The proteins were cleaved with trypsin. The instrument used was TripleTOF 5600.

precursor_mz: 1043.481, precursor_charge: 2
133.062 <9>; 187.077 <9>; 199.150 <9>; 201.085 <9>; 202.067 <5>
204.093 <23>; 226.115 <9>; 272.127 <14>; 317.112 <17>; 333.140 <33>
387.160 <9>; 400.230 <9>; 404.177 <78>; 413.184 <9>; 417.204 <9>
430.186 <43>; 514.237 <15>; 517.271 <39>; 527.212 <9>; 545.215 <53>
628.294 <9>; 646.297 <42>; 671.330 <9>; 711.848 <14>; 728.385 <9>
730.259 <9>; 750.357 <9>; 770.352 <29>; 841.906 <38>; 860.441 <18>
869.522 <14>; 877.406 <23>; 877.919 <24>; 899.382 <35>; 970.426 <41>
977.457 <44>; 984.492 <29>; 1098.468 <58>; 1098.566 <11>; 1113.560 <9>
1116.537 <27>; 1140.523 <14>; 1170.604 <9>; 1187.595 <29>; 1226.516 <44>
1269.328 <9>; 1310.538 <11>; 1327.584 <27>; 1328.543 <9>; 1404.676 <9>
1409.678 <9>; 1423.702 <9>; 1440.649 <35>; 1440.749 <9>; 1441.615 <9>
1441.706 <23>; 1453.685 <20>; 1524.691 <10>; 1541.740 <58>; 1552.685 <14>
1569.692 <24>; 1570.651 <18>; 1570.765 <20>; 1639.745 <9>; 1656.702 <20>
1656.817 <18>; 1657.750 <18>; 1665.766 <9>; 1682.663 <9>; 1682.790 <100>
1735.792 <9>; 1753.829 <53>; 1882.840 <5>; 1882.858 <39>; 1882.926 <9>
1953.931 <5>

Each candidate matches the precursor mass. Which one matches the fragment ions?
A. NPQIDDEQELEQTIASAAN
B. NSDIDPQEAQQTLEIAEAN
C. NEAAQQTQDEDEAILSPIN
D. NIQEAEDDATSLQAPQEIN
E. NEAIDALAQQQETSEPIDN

NSDIDPQEAQQTLEIAEAN, labeled B.

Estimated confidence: 0.99
Interpreted peaks:
133.062	y1
333.140	y3
404.177	y4
517.271	y5
646.297	y6
860.441	y8
1116.537	y10
1187.595	y11
1541.740	y14
317.112	b3
430.186	b4
545.215	b5
899.382	b8
970.426	b9
1098.468	b10
1226.516	b11
1327.584	b12
1440.649	b13
1569.692	b14
1682.790	b15
1753.829	b16
1882.858	b17
1953.931	b18
628.294	y6-H2O
1524.691	y14-NH3
1639.745	y15-NH3
527.212	b5-H2O
1310.538	b12-NH3
1552.685	b14-NH3
1665.766	b15-NH3
1735.792	b16-H2O
201.085	internal EA